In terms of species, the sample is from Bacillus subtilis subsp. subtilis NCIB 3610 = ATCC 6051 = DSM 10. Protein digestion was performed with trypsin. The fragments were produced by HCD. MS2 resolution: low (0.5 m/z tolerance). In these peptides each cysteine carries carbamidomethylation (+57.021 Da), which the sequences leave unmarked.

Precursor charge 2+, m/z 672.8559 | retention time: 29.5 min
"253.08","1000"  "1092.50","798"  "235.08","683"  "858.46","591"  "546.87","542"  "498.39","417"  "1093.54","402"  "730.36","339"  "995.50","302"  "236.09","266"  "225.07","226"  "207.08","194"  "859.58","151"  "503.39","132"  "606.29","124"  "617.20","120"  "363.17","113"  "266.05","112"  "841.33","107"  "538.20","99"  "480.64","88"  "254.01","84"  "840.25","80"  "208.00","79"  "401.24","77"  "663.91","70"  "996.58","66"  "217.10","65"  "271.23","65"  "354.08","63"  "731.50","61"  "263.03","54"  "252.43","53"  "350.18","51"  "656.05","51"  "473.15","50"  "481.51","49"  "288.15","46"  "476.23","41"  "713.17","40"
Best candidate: DHPHQLSELIR
Match confidence: 99%
Next best: none close
Calculated monoisotopic mass: 1343.6946 Da | Mass error: +2.0 ppm | Share of listed intensity explained: 78% | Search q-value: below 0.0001 | From protein: Purine catabolism regulatory protein (pucR, O32138) | Residues: 58-68 | Measured neutral mass: 1343.697 Da | Order taken from the database: D1-H2, S7-E8, I10-R11
Ions assigned:
- 253.08: b2
- 1092.50: y9
- 235.08: b2-H2O
- 858.46: y7
- 546.87: y9^2
- 498.39: y8^2
- 1093.54: y9 M+1
- 730.36: y6
- 995.50: y8
- 225.07: a2
- 859.58: y7 M+1
- 606.29: y10-H2O^2
- 617.20: y5
- 841.33: y7-NH3
- 401.24: y3
- 663.91: precursor-H2O^2
- 996.58: y8 M+1
- 271.23: y2-NH3
- 731.50: y6 M+1
- 350.18: b3
- 288.15: y2